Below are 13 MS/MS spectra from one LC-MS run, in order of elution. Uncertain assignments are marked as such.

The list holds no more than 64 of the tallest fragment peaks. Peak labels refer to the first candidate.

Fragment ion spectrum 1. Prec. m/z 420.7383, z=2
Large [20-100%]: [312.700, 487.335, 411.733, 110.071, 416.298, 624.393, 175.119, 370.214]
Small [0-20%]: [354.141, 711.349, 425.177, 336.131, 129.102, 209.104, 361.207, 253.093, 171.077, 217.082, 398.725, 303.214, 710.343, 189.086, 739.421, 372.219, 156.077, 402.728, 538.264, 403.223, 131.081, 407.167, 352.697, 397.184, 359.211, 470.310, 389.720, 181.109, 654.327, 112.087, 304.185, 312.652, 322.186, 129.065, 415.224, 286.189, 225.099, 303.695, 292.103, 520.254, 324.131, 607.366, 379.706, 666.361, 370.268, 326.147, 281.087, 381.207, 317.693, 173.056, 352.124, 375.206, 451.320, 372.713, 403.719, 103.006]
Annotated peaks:
175.119  y1 +R
303.214  y2 +K
416.298  y3 +L
487.335  y4 +A
624.393  y5 +H
312.700  y5^2
739.421  y6 +D
370.214  y6^2
217.082  b2 +TD
354.141  b3 +H
425.177  b4 +A
538.264  b5 +L
666.361  b6 +K
286.189  y2-NH3
470.310  y4-NH3
607.366  y5-NH3
304.185  y5-NH3^2
361.207  y6-H2O^2
336.131  b3-H2O
407.167  b4-H2O
520.254  b5-H2O
189.086  a2
326.147  a3
397.184  a4
411.733  parent-H2O^2
181.109  internal HA-CO
209.104  internal HA
225.099  internal DH-CO
253.093  internal DH
322.186  internal HAL
324.131  internal DHA
110.071  Imm-H
112.087  Imm-R-NH3
ID: TDHALKR
Probability: 99%

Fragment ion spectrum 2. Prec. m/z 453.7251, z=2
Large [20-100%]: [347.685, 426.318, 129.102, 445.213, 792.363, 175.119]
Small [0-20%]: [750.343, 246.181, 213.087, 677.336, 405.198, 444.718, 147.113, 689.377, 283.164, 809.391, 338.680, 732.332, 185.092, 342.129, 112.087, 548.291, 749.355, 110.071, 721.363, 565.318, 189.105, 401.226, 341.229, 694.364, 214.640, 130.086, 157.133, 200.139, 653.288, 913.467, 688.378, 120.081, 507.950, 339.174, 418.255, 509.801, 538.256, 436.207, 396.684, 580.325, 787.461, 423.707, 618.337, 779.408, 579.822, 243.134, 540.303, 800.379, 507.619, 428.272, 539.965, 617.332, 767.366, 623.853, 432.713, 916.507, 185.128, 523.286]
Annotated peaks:
175.119  y1 +R
418.255  y3 +SR
565.318  y4 +F
283.164  y4^2
694.364  y5 +E
347.685  y5^2
809.391  y6 +D
405.198  y6^2
213.087  b2 +PD
342.129  b3 +E
732.332  b6 +FSR
401.226  y3-NH3
548.291  y4-NH3
677.336  y5-NH3
338.680  y5-H2O^2
339.174  y5-NH3^2
792.363  y6-NH3
396.684  y6-NH3^2
185.092  a2
444.718  parent-H2O^2
445.213  parent-NH3^2
112.087  Imm-R-NH3
120.081  Imm-F
ID: PDEFSRR
Probability: 95%

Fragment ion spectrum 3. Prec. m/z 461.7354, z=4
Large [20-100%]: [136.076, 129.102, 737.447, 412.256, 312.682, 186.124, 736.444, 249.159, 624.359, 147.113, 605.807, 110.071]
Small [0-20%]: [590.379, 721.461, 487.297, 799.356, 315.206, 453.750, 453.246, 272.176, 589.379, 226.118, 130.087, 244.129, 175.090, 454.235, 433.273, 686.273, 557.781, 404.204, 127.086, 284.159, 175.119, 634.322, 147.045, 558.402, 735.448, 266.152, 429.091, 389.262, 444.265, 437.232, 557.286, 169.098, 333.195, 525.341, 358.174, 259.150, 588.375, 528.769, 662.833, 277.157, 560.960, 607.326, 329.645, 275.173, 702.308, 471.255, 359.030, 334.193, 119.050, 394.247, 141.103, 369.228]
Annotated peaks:
147.113  y1 +K
315.206  y3 +PA
412.256  y4 +P
525.341  y5 +I
528.769  y9^2
557.286  y10^2 +G
605.807  y11^2 +P
404.204  y11^3
662.833  y12^2 +N
560.960  y15^3 +LDK
277.157  b2 +YL
634.322  b5 +DKN
129.102  y1-H2O
130.087  y1-NH3
394.247  y4-H2O
249.159  a2
266.152  internal PPA
358.174  internal DKN
471.255  internal LDKN
686.273  internal PGGYC(pam)H
110.071  Imm-H
136.076  Imm-Y
ID: YLDKNPGGYC(pam)HIPPAK
Probability: 70%
Other candidates: something unlisted [30%]

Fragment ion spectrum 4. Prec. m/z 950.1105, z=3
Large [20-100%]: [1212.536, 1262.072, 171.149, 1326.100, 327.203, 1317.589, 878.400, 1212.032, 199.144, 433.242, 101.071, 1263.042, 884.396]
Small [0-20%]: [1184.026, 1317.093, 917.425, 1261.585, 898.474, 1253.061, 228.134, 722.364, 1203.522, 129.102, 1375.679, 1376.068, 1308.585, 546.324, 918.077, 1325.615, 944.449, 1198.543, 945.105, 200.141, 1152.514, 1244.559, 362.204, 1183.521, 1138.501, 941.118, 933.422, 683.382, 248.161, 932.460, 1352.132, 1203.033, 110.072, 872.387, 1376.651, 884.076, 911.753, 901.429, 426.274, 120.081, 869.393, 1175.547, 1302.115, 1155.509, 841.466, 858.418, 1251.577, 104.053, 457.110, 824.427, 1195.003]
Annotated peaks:
248.161  y2 +TK
362.204  y3 +N
433.242  y4 +A
546.324  y5 +I
683.382  y6 +H
898.474  y9 +GGT
1183.521  y23^2
1212.032  y24^2 +G
199.144  b2 +VV
327.203  b3 +Q
426.274  b4 +V
129.102  y1-H2O
824.427  y8-NH3
1203.033  y24-H2O^2
1203.522  y24-NH3^2
1253.061  y25-NH3^2
1317.093  y26-NH3^2
171.149  a2
944.449  parent-NH3^3
101.071  Imm-Q
104.053  Imm-M
110.072  Imm-H
120.081  Imm-F
1184.026  y23^2 13C
1317.589  y26-NH3^2 13C
ID: VVQVGGCRDGLDGVS(-h2o)M(ox)EFCGGTHIANTK
Probability: 15%
Other candidates: VVQVGGCRDGLDGVSM(ox)E(-h2o)FCGGTHIANTK [10%]; VVQVGGCRDGLD(-h2o)GVSM(ox)EFCGGTHIANTK [5%]; VVQVGGCRD(-h2o)GLDGVSM(ox)EFCGGTHIANTK [5%]; something unlisted [65%]
Localization is not certain.

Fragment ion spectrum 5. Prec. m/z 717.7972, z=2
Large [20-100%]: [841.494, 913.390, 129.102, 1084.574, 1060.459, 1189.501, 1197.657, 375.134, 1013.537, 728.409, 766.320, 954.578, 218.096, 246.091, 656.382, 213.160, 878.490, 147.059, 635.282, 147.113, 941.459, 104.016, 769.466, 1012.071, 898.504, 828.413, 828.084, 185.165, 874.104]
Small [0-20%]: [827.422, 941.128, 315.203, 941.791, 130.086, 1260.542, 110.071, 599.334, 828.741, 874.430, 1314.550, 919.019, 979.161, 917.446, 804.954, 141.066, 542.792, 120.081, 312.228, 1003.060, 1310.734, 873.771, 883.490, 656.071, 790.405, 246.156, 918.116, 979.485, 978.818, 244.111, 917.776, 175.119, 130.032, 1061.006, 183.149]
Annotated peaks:
175.119  y1 +R
246.156  y2 +A
635.282  y5 +MEE
766.320  y6 +M
913.390  y7 +F
1060.459  y8 +F
1189.501  y9 +E
1260.542  y10 +A
246.091  b2 +C(pam)A
375.134  b3 +E
147.059  a1
218.096  a2
120.081  Imm-F
ID: C(pam)AEFFMMEEAR
Probability: 90%

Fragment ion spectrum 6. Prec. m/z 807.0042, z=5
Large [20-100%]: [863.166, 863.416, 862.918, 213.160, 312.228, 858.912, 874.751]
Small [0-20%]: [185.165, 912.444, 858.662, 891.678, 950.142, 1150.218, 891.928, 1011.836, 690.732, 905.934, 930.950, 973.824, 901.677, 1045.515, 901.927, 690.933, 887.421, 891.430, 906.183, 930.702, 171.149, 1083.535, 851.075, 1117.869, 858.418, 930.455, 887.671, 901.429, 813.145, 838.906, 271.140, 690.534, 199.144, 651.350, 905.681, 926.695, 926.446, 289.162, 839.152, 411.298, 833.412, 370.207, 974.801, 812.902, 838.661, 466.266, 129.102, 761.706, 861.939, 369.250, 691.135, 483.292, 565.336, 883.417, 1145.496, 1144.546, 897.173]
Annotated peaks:
289.162  y2 +NR
761.706  y20^3
851.075  y22^3 +MH
874.751  y23^3 +A
912.444  y24^3 +I
950.142  y25^3 +L
973.824  y26^3 +A
1011.836  y27^3 +N
1045.515  y28^3 +T
1083.535  y29^3 +N
1117.869  y30^3 +C
1150.218  y31^3 +P
213.160  b2 +VL
312.228  b3 +V
411.298  b4 +V
565.336  b6-NH3
185.165  a2
271.140  internal VGN
369.250  internal LVVG
370.207  internal VVGN
ID: VLVVGNPCNTNALIAMHNASGVPSDRFFAMTRLDENR at M+1
Probability: 70%
Other candidates: something unlisted [30%]

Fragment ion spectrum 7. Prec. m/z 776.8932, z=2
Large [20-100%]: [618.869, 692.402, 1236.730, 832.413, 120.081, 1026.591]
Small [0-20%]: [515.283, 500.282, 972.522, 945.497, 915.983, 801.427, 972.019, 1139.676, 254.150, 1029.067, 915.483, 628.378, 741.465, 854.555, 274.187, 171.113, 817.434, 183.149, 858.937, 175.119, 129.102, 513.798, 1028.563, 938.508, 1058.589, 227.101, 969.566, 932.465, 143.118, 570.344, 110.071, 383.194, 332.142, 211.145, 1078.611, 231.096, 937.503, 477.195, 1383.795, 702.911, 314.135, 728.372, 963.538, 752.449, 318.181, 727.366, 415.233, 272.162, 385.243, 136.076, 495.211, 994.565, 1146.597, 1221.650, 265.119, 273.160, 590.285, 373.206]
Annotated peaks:
175.119  y1 +R
832.413  y6
945.497  y7 +L
1058.589  y8 +I
1221.650  y9 +Y
231.096  b2 +TE
332.142  b3 +T
495.211  b4 +Y
314.135  b3-H2O
477.195  b4-H2O
590.285  b5-H2O
136.076  Imm-Y
ID: TETYILPSWIC(pam)R
Probability: 35%
Other candidates: something unlisted [65%]

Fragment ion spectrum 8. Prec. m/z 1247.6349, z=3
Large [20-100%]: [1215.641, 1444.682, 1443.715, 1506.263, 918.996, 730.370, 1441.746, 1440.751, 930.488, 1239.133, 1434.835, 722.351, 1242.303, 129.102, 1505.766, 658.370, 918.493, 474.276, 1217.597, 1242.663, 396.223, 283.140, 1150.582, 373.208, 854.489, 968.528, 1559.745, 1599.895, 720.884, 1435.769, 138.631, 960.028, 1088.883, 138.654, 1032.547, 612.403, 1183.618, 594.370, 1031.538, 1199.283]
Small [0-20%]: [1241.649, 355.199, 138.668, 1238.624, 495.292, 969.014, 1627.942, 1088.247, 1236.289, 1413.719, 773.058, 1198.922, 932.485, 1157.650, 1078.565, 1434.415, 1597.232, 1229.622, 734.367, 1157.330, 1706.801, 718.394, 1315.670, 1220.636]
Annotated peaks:
734.367  y6
930.488  y8 +PV
1031.538  y9 +T
1217.597  y11 +GE
722.351  y13^2 +PE
658.370  b6
854.489  b8 +PV
1440.751  b14
720.884  b14^2
918.493  b18^2
594.370  b6-CH4SO
283.140  internal PAN
355.199  internal APVS
396.223  internal PANL
495.292  internal PANLV
918.996  b18^2 13C
1032.547  y9 13C
1441.746  b14 13C
ID: RLM(ox)GLAPVSLEEGAPANLVVFDPEGETPVTDETLR at M+2
Probability: 75%
Other candidates: RLM(ox)GLAPVSLEEGAPAN(deam)LVVFDPEGETPVTDETLR at M+1 [10%]
Either deamidation, or the instrument picked a heavier isotope.

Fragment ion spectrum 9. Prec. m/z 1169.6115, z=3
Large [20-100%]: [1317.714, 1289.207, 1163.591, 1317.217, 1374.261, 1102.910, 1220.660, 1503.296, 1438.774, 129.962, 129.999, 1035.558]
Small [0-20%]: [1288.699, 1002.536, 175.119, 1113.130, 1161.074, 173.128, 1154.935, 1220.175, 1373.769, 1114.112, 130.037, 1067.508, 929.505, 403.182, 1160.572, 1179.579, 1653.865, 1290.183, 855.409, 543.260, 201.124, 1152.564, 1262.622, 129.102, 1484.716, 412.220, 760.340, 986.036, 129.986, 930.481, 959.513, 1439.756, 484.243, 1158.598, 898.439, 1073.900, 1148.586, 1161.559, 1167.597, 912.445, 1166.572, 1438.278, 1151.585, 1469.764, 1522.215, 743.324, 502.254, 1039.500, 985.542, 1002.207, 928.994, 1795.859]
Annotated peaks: no ion series assigned
ID: none found

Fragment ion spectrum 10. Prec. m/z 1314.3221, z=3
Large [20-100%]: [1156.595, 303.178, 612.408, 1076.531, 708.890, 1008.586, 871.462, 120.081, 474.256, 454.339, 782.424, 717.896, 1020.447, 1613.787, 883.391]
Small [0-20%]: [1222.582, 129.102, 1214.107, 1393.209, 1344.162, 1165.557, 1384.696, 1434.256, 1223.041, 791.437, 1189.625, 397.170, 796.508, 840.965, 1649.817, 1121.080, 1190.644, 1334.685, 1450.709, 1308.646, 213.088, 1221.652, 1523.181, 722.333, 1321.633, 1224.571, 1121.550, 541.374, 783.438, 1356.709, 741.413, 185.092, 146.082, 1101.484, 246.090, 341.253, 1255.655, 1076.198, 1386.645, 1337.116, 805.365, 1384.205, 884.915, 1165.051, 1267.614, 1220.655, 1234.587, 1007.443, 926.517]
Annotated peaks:
871.462  y8
1156.595  y11 +PST
1255.655  y12 +V
1356.709  y13 +T
246.090  b2 +MN
1189.625  b10
1121.080  b20^2
1214.107  b22^2 +AD
1393.209  b26^2
1222.582  y25-NH3^2
1384.205  b26-H2O^2
1384.696  b26-NH3^2
1308.646  parent-NH3^3
120.081  Imm-F
ID: MNISVLDRFLKYVSVGSQ(deam)SDADSATVPSTPGQTELAR
Probability: 30%
Other candidates: something unlisted [70%]

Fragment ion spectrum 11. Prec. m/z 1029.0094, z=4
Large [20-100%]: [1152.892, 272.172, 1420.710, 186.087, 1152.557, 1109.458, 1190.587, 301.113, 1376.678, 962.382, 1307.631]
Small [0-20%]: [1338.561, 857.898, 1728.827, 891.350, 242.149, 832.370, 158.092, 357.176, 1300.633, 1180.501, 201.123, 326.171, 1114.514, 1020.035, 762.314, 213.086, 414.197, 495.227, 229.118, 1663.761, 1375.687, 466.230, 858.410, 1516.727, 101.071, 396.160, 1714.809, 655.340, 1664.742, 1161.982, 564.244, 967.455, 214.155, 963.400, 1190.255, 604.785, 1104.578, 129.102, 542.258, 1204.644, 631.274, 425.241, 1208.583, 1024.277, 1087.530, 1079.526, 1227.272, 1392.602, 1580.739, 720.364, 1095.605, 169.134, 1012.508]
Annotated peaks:
564.244  y6
1300.633  y26^2
1516.727  y30^2
1087.530  y32^3 +VE
1728.827  y34^2 +PV
1152.892  y34^3
1190.587  y35^3 +L
186.087  b2 +NA
301.113  b3 +D
414.197  b4 +I
542.258  b5 +Q
655.340  b6 +L
129.102  y1-H2O
158.092  a2
357.176  internal DIQ
425.241  internal PVVE
101.071  Imm-Q
ID: NADIQLPVVEMSVDSACKAAEEGFSTCLINKALVAGADCK at M+2
Probability: 60%
Other candidates: something unlisted [40%]

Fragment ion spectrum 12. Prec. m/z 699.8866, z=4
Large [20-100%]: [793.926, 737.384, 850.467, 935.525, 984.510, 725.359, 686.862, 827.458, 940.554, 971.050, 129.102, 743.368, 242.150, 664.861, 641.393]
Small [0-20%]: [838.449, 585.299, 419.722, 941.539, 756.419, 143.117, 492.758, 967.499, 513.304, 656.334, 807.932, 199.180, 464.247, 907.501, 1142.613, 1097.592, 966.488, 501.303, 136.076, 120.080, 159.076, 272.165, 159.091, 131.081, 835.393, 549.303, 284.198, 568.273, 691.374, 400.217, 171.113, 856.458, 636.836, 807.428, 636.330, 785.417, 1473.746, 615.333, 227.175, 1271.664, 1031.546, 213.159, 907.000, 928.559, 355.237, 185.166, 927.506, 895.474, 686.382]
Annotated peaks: no ion series assigned
ID: unknown

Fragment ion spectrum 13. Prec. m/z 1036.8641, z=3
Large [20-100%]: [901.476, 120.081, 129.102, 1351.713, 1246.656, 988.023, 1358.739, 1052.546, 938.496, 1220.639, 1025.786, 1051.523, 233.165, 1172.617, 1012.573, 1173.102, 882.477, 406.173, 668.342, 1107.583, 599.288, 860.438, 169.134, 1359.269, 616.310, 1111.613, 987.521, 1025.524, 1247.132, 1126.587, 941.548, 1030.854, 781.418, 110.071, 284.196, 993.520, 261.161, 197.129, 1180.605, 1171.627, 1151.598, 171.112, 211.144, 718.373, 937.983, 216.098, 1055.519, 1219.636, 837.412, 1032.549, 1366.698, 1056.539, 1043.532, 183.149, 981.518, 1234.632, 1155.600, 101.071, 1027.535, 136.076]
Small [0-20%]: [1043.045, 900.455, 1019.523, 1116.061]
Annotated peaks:
668.342  y6
781.418  y7 +I
882.477  y8 +T
1219.636  y11 +THV
937.983  y18^2
987.521  y19^2 +V
1172.617  y22^2 +NQQ
406.173  b4
616.310  b6 +PL
129.102  y1-H2O
900.455  y17-H2O^2
1043.045  y20-NH3^2
599.288  b6-NH3
101.071  Imm-Q
110.071  Imm-H
120.081  Imm-F
988.023  y19^2 13C
1220.639  y11 13C
ID: FSGNPLFNQQVGVAGEEITHVTIGTLFCK at M+2
Probability: 65%
Other candidates: FSGNPLFN(deam)QQVGVAGEEITHVTIGTLFCK at M+1 [10%]; FSGNPLFNQQ(deam)VGVAGEEITHVTIGTLFCK at M+1 [5%]; FSGNPLFNQ(deam)QVGVAGEEITHVTIGTLFCK at M+1 [5%]
Either deamidation, or the instrument picked a heavier isotope.

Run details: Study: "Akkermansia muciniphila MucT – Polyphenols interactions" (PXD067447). Material from Akkermansia muciniphila ATCC BAA-835 was analysed. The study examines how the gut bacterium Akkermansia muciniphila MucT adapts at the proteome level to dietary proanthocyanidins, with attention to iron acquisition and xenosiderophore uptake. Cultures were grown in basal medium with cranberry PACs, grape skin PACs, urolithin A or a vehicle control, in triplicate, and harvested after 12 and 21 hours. Sample details: strain: MucT (ATCC BAA-835); material: cells; medium: basal medium; treatment: vehicle control; time: 12 h. Protease used: trypsin. Spectra were recorded on Orbitrap Exploris 480 using HCD fragmentation.